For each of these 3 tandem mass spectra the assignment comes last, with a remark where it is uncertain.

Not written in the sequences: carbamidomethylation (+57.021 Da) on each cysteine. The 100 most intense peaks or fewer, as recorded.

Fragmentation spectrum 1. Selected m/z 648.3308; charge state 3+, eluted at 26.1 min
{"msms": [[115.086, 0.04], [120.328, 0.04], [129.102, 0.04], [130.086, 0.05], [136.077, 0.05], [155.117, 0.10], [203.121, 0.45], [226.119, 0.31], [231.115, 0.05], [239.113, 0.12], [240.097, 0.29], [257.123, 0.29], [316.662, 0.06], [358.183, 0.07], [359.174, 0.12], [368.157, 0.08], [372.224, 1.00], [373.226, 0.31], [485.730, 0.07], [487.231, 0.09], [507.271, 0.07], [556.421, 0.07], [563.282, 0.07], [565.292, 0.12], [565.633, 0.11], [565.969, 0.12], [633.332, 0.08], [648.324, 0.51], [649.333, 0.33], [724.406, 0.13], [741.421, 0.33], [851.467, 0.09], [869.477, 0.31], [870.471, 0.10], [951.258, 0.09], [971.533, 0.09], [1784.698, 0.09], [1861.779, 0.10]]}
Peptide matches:
1. VMQQQQQTTQQQLPQK via the M+1 peak | moderate, 80%
Peak assignments: 129.10 y1-H2O, 130.09 y1-NH3, 203.12 a2, 226.12 int. PQ, 231.12 b2, 257.12 int. QQ, 359.17 b3, 372.22 y3, 373.23 y3 13C, 487.23 b4, 741.42 y6, 869.48 y7

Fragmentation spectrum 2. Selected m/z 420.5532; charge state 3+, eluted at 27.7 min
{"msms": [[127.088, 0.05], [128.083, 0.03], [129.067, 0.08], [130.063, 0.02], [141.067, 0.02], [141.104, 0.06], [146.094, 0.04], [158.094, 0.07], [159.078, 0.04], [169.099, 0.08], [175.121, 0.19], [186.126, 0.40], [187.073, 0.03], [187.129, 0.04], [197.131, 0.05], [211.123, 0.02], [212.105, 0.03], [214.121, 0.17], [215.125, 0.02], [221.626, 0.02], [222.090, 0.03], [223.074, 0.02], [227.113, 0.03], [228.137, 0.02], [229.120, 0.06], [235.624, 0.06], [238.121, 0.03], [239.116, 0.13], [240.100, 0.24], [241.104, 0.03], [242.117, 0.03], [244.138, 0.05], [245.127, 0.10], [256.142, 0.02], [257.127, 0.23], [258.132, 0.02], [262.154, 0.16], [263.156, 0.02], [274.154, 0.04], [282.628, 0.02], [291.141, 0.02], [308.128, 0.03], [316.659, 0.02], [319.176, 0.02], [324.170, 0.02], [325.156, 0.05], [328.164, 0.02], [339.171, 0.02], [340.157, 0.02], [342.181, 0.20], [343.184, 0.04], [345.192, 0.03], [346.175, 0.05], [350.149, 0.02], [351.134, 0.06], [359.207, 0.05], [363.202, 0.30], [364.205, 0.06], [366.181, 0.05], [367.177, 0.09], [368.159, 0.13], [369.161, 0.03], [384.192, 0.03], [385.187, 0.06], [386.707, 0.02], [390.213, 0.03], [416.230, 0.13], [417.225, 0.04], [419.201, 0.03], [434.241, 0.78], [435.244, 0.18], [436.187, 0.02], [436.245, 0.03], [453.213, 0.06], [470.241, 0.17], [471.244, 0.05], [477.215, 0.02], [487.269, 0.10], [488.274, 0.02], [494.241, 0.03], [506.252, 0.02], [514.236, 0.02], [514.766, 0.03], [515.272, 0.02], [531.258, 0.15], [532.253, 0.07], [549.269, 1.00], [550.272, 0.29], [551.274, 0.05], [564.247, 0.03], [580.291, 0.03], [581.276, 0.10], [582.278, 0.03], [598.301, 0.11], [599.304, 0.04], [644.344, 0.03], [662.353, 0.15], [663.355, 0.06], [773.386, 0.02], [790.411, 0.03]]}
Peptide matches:
1. NVQQQLDATSR | very strong, 99%
Monoisotopic mass: 1258.6266 Da
Bonds covered: 9 of 10
Peak assignments: 158.09 y1-NH3, 159.08 int. DA-CO, 175.12 y1, 186.13 a2, 187.07 int. DA, 187.13 a2 13C, 214.12 b2, 215.13 b2 13C, 228.14 int. VQ, 229.12 int. LD, 245.13 y2-NH3, 257.13 int. QQ, 258.13 int. QQ 13C, 262.15 y2, 263.16 y2 13C, 324.17 b3-H2O, 325.16 b3-NH3, 342.18 b3, 343.18 b3 13C, 345.19 y3-H2O, 346.18 y3-NH3, 363.20 y3, 364.21 y3 13C, 385.19 int. QQQ, 386.71 y7-H2O++, 416.23 y4-H2O, 434.24 y4, 435.24 y4 13C, 436.25 y4 13C2, 453.21 b4-NH3, 470.24 b4, 471.24 b4 13C, 514.77 y9-H2O++, 515.27 y9-H2O++ 13C, 531.26 y5-H2O, 549.27 y5, 550.27 y5 13C, 551.27 y5 13C2, 580.29 b5-H2O, 581.28 b5-NH3, 582.28 b5-NH3 13C, 598.30 b5, 599.30 b5 13C, 644.34 y6-H2O, 662.35 y6, 663.36 y6 13C, 773.39 y7-NH3, 790.41 y7

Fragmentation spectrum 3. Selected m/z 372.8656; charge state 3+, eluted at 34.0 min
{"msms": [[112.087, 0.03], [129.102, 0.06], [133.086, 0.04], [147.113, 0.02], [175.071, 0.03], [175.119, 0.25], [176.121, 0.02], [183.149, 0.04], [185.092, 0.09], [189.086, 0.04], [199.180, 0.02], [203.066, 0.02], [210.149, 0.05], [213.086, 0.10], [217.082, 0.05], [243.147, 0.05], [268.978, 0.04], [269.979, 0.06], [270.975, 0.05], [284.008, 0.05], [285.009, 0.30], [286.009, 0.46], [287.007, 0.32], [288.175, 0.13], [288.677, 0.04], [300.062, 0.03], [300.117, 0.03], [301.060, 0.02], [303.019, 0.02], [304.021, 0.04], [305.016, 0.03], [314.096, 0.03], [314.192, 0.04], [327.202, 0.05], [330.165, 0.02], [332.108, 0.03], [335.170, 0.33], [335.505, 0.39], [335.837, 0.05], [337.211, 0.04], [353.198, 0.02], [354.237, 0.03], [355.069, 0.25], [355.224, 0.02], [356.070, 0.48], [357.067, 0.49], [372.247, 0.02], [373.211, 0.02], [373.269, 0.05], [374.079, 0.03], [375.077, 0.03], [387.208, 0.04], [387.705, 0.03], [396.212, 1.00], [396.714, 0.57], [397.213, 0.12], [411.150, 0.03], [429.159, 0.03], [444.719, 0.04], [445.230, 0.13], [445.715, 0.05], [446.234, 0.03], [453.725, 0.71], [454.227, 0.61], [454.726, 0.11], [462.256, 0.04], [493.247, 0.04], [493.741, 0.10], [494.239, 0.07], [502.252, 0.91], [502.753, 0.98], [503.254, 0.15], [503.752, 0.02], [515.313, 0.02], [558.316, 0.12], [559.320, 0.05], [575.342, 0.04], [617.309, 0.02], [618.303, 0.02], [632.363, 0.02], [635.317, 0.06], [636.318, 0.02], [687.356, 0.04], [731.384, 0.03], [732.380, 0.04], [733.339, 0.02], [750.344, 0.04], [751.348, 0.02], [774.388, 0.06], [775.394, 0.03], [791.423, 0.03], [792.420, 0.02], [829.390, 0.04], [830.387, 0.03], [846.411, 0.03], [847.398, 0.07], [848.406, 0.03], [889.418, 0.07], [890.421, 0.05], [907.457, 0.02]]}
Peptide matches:
1. LPDSELMRR | very strong, 99%
Monoisotopic mass: 1115.5757 Da
Bonds covered: 6 of 8
Peak assignments: 112.09 imm R-NH3, 175.12 y1, 176.12 y1 13C, 183.15 a2, 288.18 y4++, 288.68 y4++ 13C, 300.12 int. PDS, 314.10 int. DSE-H2O, 314.19 y2-NH3, 330.17 int. SEL, 332.11 int. DSE, 335.17 y8+++, 335.51 y8+++ 13C, 335.84 y8+++ 13C2, 387.21 y6-H2O++, 396.21 y6++, 396.71 y6++ 13C, 397.21 y6++ 13C2, 429.16 int. PDSE, 444.72 y7-H2O++, 445.23 y3-NH3, 446.23 y3-NH3 13C, 453.73 y7++, 454.23 y7++ 13C, 454.73 y7++ 13C2, 462.26 y3, 493.25 y8-H2O++, 493.74 y8-NH3++, 494.24 y8-NH3++ 13C, 502.25 y8++, 502.75 y8++ 13C, 503.25 y8++ 13C2, 503.75 y8++ 13C3, 558.32 y4-NH3, 559.32 y4-NH3 13C, 575.34 y4, 687.36 y5-NH3, 774.39 y6-NH3, 775.39 y6-NH3 13C, 791.42 y6, 792.42 y6 13C, 889.42 y7-NH3, 890.42 y7-NH3 13C

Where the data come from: The sample analysed here came from Homo sapiens. Enzyme used for proteolysis: trypsin. Method used for fragmentation: HCD.